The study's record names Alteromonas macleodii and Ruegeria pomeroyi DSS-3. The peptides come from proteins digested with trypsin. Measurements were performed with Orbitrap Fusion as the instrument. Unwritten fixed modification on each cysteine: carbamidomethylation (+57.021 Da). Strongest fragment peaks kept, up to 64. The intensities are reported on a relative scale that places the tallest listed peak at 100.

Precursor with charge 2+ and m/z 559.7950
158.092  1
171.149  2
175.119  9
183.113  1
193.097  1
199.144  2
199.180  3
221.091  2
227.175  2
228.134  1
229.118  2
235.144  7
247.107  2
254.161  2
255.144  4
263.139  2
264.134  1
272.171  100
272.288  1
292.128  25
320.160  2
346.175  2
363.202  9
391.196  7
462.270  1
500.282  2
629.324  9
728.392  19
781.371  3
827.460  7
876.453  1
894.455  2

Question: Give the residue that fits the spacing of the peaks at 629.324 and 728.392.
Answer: The spacing of 99.068 matches valine (V), whose residue mass is 99.068.

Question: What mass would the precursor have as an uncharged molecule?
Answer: 1117.575 Da. Working: subtract the proton mass 1.00728 from the m/z, then multiply by 2.

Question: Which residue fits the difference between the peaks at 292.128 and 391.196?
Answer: The gap comes to 99.068. The residue that fits is valine (V), residue mass 99.068.

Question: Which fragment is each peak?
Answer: y1 = 175.119 | y2 = 272.171 | y4 = 500.282 | y5 = 629.324 | y6 = 728.392 | y7 = 827.460 | b3 = 292.128 | b4 = 391.196 | y1-NH3 = 158.092 | y2-H2O = 254.161 | y2-NH3 = 255.144 | a3 = 264.134 | a4 = 363.202 | internal VV-CO = 171.149 | internal GY-CO = 193.097 | internal VV = 199.144 | internal GY = 221.091 | internal VE = 229.118 | internal YV-CO = 235.144 | internal YV = 263.139 | internal GYV = 320.160

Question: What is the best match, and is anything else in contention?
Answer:
- AGYVVEIDPR - almost certain

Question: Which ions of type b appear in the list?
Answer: b3 and b4.

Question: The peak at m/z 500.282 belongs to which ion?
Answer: m/z 500.282, ion y4, the last 4 residues (IDPR), charge 1+.